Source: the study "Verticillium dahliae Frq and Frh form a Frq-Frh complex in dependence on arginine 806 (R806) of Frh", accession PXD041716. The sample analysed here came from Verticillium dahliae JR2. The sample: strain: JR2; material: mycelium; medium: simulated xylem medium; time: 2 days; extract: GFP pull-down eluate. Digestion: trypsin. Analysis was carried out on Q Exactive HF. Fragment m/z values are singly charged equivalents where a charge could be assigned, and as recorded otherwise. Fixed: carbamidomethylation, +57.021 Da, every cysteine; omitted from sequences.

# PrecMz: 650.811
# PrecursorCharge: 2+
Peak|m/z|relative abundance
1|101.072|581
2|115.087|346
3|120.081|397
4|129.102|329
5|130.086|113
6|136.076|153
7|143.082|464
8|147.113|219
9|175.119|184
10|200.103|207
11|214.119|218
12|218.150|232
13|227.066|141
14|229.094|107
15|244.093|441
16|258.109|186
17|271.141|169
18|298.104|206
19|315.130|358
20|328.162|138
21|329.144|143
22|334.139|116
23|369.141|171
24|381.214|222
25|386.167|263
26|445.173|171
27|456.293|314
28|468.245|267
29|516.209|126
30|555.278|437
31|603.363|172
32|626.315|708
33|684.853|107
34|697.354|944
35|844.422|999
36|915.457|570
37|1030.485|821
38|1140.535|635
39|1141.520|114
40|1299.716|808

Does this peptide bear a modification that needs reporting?
No, none.

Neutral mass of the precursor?
1299.607 Da, calculated as (m/z − 1.00728) × 2.

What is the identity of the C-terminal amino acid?
K, that is, lysine.

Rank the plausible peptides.
AAQDAFAASSYAK
Estimated confidence: confident
Other candidates: none

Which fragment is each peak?
101.07 = immonium Q; 115.09 = a2; 120.08 = immonium F; 129.10 = y1-H2O; 130.09 = y1-NH3; 136.08 = immonium Y; 143.08 = b2; 147.11 = y1; 200.10 = internal-AQ; 218.15 = y2; 244.09 = internal-QD; 271.14 = b3; 315.13 = internal-AQD; 334.14 = internal-DAF; 369.14 = b4-NH3; 381.21 = y3; 386.17 = b4; 468.25 = y4; 555.28 = y5; 626.32 = y6; 697.35 = y7; 844.42 = y8; 915.46 = y9; 1030.49 = y10; 1140.54 = y11-H2O; 1141.52 = y11-NH3

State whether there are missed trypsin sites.
None.